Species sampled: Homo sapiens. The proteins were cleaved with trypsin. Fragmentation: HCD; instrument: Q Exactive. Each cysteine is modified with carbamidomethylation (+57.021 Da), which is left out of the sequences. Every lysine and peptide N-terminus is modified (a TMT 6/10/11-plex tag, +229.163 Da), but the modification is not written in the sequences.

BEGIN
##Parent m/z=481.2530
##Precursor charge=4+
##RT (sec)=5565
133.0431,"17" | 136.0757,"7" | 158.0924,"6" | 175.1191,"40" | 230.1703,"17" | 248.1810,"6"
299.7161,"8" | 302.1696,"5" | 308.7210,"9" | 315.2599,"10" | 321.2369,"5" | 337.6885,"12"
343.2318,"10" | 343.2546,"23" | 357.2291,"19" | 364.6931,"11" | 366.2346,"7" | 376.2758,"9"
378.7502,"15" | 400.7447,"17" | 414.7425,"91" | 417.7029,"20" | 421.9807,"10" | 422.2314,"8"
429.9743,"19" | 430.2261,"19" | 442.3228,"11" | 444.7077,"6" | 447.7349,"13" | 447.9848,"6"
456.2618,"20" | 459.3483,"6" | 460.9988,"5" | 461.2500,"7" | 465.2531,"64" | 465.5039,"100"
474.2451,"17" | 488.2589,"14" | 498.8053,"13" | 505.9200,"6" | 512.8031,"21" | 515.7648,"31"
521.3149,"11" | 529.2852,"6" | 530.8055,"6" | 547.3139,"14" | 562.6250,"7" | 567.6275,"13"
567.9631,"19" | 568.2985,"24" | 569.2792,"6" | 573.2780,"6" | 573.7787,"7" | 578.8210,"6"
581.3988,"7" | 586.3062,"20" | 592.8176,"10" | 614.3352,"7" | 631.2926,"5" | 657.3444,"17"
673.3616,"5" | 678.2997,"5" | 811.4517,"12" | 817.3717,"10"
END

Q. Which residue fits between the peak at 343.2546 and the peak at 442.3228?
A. A residue mass of 99.0684, that of valine (V), matches the observed gap of 99.0682.

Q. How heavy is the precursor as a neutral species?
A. 1920.983 Da. Working: subtract the proton mass 1.00728 from the m/z, then multiply by 4.

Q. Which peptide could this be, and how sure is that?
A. IVRDDM(ox)LCAGNTRR
Match confidence: confident
Also possible: none found

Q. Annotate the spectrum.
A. [(133.0431, "Imm-C(cam)"), (158.0924, "y1-17"), (175.1191, "y1"), (230.1703, "whole tag"), (299.7161, "b3^2"), (302.1696, "y5^2"), (315.2599, "a1"), (337.6885, "y6^2"), (343.2546, "b1"), (357.2291, "b4^2"), (414.7425, "b5^2"), (417.7029, "y7^2"), (442.3228, "b2"), (465.2531, "p-64^4"), (465.5039, "p-64^4+i"), (474.2451, "y8^2"), (488.2589, "b6^2"), (529.2852, "y4-17"), (581.3988, "b3-17"), (586.3062, "y5-17"), (657.3444, "y6-17"), (811.4517, "b5-17"), (817.3717, "y7-17")]

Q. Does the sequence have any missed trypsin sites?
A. The sequence shows 2: after R3 and R13.

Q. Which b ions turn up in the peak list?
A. b1, b2, b3, b4, b5 and b6.